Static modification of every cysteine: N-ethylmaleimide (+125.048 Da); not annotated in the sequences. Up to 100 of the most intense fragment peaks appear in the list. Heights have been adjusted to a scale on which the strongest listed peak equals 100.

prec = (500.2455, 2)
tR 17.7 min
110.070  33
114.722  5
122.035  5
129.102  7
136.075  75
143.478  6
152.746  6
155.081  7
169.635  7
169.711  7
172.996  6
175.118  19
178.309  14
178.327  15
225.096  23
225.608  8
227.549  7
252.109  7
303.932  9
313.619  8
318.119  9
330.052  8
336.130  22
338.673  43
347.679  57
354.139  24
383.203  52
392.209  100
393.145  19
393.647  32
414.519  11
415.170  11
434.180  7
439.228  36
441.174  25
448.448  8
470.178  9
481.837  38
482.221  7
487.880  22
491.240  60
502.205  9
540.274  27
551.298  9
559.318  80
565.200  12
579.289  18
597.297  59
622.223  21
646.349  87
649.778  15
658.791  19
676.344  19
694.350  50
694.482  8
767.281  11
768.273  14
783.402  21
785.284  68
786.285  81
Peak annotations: 175.12 y1 +R, 559.32 y5, 646.35 y6 +S, 783.40 y7 +H, 392.21 y7^2+, 354.14 b3 +SEH, 441.17 b4 +S, 383.20 y7-H2O^2+, 336.13 b3-H2O, 491.24 precursor-H2O^2+, 110.07 Imm-H
Leading candidate: SEHSPSTVR
Posterior probability: 0.98
Calculated monoisotopic mass: 998.4781 Da
Share of listed intensity explained: 35%
Bond coverage: 4 of 8
Measured neutral mass: 998.476 Da

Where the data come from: Species listed for the study: Yarrowia lipolytica and Rhodotorula toruloides. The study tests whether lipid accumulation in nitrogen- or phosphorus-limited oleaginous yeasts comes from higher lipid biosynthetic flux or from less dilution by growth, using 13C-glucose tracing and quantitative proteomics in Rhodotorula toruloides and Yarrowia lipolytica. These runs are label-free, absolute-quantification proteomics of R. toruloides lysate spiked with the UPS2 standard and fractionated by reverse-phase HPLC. The enzyme used for digestion was trypsin. Fragmentation was done with HCD.